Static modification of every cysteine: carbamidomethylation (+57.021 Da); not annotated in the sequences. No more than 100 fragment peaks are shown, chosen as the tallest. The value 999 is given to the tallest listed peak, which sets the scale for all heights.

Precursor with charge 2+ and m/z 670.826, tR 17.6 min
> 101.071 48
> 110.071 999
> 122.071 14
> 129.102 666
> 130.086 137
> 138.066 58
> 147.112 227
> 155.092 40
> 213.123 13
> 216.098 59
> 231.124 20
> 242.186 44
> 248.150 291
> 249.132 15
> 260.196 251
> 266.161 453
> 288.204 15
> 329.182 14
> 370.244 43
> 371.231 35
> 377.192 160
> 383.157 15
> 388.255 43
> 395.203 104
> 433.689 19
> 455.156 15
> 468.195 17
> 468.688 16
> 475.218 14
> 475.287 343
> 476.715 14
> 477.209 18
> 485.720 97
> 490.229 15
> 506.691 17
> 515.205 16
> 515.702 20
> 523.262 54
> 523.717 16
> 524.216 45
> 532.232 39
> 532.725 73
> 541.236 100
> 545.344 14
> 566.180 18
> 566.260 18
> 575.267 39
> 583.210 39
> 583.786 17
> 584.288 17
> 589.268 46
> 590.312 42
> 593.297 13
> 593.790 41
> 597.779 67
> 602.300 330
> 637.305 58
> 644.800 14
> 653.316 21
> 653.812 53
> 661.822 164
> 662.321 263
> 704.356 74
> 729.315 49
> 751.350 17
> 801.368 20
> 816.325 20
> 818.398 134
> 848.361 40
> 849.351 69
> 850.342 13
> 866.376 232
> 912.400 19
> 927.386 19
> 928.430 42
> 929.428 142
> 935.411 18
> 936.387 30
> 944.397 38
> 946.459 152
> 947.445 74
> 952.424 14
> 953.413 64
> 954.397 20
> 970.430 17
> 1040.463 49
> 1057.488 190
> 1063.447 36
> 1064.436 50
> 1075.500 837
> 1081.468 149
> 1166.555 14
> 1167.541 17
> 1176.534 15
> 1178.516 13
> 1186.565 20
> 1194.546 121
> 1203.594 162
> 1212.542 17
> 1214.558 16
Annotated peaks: 147.112 (y1 +K); 260.196 (y2 +L); 388.255 (y3 +Q); 475.287 (y4 +S); 590.312 (y5 +D); 704.356 (y6 +N); 818.398 (y7 +N); 946.459 (y8 +Q); 1075.500 (y9 +E); 1203.594 (y10 +K); 602.300 (y10(2+)); 266.161 (b2 +HK); 395.203 (b3 +E); 523.262 (b4 +Q); 637.305 (b5 +N); 751.350 (b6 +N); 866.376 (b7 +D); 433.689 (b7(2+)); 953.413 (b8 +S); 477.209 (b8(2+)); 1081.468 (b9 +Q); 541.236 (b9(2+)); 1194.546 (b10 +L); 597.779 (b10(2+)); 129.102 (y1-18); 130.086 (y1-17); 242.186 (y2-18); 370.244 (y3-18); 371.231 (y3-17); 801.368 (y7-17); 929.428 (y8-17); 1057.488 (y9-18); 1186.565 (y10-17); 593.297 (y10-18(2+)); 593.790 (y10-17(2+)); 248.150 (b2-18); 249.132 (b2-17); 377.192 (b3-18); 848.361 (b7-18); 849.351 (b7-17); 936.387 (b8-17); 468.688 (b8-17(2+)); 1063.447 (b9-18); 1064.436 (b9-17); 532.232 (b9-18(2+)); 532.725 (b9-17(2+)); 1176.534 (b10-18); 589.268 (b10-17(2+)); 1166.555 (a10); 661.822 (precursor-18(2+)); 662.321 (precursor-17(2+)); 216.098 (internal-SQ); 329.182 (internal-SQL); 101.071 (immonium Q); 110.071 (immonium H)
Ranked matches:
1. HKEQNNDSQLK (confidence 0.99)
Mods: none; Cleavages seen: 10 of 10; Source protein: Structural maintenance of chromosomes protein 2 (SMC2, O95347); Residues: 899-909; Organism: Homo sapiens

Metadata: The sample analysed here came from Homo sapiens. The sample: material: cell line; strain: PEO4. Cleaved with trypsin. Peptide fragmentation: HCD.